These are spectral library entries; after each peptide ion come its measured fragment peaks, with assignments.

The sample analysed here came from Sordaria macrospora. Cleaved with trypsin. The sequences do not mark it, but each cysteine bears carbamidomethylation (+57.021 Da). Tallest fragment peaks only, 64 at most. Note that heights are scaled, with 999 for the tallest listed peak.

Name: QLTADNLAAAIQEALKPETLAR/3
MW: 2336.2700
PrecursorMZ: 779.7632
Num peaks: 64
173.092 32 internal TA
175.118 59 y1
196.145 89
197.129 236
214.119 28 internal AAA
214.155 402 a2
224.139 51 b2-18
225.121 52 b2-17
228.133 25 internal NL
230.076 24 internal DN
242.150 210 b2
258.108 48 internal QE
288.118 47 internal TAD
299.172 28 internal NLA
301.113 54 internal ADN
301.842 31
308.159 77
325.187 30 b3-18
326.171 184 b3-17
343.199 33 b3
379.197 43
396.223 28 b4-18
397.210 57 b4-17
460.285 83 y4
511.250 63 b5-18
556.268 34
686.382 999 y6
738.375 27 b7-18
739.358 155 b7-17
756.436 67
774.094 131 precursor-17^3+
791.438 90 y15^2+
791.953 258
809.405 57 b8-18
814.478 334 y7
848.486 83
880.442 131 b9-18
905.008 33 y17^2+
905.507 87
927.570 177 y8
928.561 90
951.483 90 b10-18
962.492 30
963.018 69
998.055 24 y19^2+
998.583 265 y9
999.044 26
999.615 131
1025.486 32
1048.548 29
1049.074 171
1127.641 287 y10
1237.681 27 y11-18
1238.662 78 y11-17
1255.697 454 y11
1257.675 25
1368.779 236 y12
1439.812 227 y13
1505.743 27
1506.773 34 b15-17
1510.864 230 y14
1511.831 106
1581.896 46 y15
1582.867 89
Reliability: 99%

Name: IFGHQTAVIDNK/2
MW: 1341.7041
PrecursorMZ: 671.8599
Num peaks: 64
110.072 234 immonium H
120.081 275 immonium F
129.102 711 y1-18
130.087 142 y1-17
147.113 283 y1
167.093 178 internal GH-28
195.088 198 internal GH
197.836 44
209.092 66
226.119 212
233.165 330 a2
243.145 59 y2-18
244.130 213 y2-17
261.156 999 b2
266.125 96 internal HQ
272.160 53 internal TAV
323.140 159
341.146 75
359.153 109 y3-17
376.182 364 y3
383.193 51
427.245 314 a4
455.240 232 b4
470.213 123 internal FGHQ
472.268 99
489.266 287 y4
495.228 58
513.272 315 y9^2+
524.264 77
537.280 41
541.782 350 b10^2+
574.291 41
583.298 298 b5
588.335 107 y5
594.298 166
615.317 297 y11^2+
622.814 77
642.297 74
659.372 158 y6
662.852 90 precursor-18^2+
683.302 95
684.341 89 b6
707.386 125
737.367 105 b7-18
741.373 161
755.383 336 b7
760.421 408 y7
765.387 49
822.407 79
826.445 90
836.434 117 b8-18
854.451 639 b8
870.460 77 y8-18
871.456 241 y8-17
888.476 380 y8
967.542 208 b9
969.478 101
1025.531 62 y9
1064.543 203 b10-18
1065.529 65 b10-17
1082.557 603 b10
1196.588 75
1211.592 68
1229.625 44 y11
Reliability: 99%